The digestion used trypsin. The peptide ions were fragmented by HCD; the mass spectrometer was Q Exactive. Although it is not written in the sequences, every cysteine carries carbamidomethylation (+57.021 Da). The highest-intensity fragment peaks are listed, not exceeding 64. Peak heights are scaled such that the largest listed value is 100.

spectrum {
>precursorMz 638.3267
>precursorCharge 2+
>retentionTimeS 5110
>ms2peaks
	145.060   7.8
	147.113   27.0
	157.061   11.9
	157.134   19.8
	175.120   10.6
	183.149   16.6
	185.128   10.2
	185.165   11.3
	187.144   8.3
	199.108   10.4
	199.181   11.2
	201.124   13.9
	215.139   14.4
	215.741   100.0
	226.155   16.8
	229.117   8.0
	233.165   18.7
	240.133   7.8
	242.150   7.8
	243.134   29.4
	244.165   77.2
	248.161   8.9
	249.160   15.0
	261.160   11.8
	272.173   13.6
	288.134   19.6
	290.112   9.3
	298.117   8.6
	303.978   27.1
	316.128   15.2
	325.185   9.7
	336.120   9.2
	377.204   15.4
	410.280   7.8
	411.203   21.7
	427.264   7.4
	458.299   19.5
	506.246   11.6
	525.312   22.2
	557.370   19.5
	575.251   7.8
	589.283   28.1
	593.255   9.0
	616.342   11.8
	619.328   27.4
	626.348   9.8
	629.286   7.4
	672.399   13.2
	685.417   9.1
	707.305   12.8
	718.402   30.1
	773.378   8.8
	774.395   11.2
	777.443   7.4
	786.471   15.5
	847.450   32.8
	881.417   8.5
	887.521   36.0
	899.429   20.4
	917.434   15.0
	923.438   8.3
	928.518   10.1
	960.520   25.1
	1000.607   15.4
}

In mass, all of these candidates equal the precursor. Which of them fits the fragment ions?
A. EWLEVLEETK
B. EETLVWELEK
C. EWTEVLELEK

Answer A: EWLEVLEETK.

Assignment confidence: very high
Fragment annotation: 147.113 y1 | 248.161 y2 | 288.134 a2 | 298.117 b2-18 | 316.128 b2 | 377.204 y3 | 411.203 b3-18 | 506.246 y4 | 619.328 y5 | 718.402 y6 | 847.450 y7 | 960.520 y8